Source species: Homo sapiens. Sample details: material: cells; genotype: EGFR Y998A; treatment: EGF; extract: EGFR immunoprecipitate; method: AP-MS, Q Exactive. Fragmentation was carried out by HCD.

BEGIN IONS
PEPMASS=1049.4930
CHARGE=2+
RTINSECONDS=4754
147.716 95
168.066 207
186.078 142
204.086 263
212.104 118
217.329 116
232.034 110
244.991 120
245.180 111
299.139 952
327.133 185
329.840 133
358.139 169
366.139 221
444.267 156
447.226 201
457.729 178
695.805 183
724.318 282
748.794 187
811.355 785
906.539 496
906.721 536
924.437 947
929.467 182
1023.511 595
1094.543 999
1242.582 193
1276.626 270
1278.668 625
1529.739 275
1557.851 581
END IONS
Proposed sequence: YYENSYALAVLSNYDANK
Reliability: 90%
Other candidates: -
PTMs: none; Chemical formula: C95H136N22O32; Calculated monoisotopic mass: 2096.9691 Da; Error: +1.1 ppm; Cleavages seen: 8 of 17; Order taken from the database: E3-Y6, A7-L8, N13-Y14, D15-K18
Ions assigned: 1094.543: y(10), 299.139: a(2), 924.437: y(8), 811.355: y(7), 1278.668: y(12), 1023.511: y(9), 724.318: y(6), 447.226: y(4), 327.133: b(2)